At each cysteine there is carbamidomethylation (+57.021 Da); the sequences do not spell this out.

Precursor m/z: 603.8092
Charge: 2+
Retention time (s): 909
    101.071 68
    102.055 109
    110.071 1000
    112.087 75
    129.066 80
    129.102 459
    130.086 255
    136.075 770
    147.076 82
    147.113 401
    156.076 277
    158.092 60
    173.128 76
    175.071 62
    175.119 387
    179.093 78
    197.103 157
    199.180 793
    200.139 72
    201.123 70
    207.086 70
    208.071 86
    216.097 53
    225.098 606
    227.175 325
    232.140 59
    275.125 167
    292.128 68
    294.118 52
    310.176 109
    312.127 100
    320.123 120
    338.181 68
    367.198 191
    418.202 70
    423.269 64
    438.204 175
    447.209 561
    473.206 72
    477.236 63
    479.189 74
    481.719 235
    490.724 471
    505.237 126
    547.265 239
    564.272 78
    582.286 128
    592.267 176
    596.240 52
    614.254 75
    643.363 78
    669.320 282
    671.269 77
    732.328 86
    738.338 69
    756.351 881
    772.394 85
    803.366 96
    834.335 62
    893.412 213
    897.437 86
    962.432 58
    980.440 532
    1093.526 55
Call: ILSHSSSQGYK
Probability correct: 0.99
PTMs: none
Error: -0.2 ppm
Backbone bonds with an ion: 9 of 10
Observed mass: 1205.604 Da
Fragment ions: 147.113 y1, 310.176 y2, 367.198 y3, 582.286 y5, 669.320 y6, 756.351 y7, 893.412 y8, 447.209 y8^2+, 980.440 y9, 490.724 y9^2+, 1093.526 y10, 547.265 y10^2+, 227.175 b2, 897.437 b9, 129.102 y1-H2O, 130.086 y1-NH3, 564.272 y5-H2O, 738.338 y7-H2O, 438.204 y8-H2O^2+, 962.432 y9-H2O, 481.719 y9-H2O^2+, 199.180 a2, 147.076 int SS-CO, 173.128 int LS-CO, 175.071 int SS, 197.103 int SH-CO, 201.123 int LS, 207.086 int SH-H2O, 216.097 int SQ, 225.098 int SH, 294.118 int SHS-H2O, 312.127 int SHS, 338.181 int LSH, 101.071 Q immonium, 110.071 H immonium, 136.075 Y immonium

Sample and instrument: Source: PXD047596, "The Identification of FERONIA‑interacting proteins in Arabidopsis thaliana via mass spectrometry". organism=Arabidopsis thaliana. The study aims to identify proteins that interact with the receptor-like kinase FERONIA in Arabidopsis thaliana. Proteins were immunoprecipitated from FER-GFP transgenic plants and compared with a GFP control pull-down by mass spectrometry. The protease used was trypsin. Measured on Q Exactive HF-X (HCD).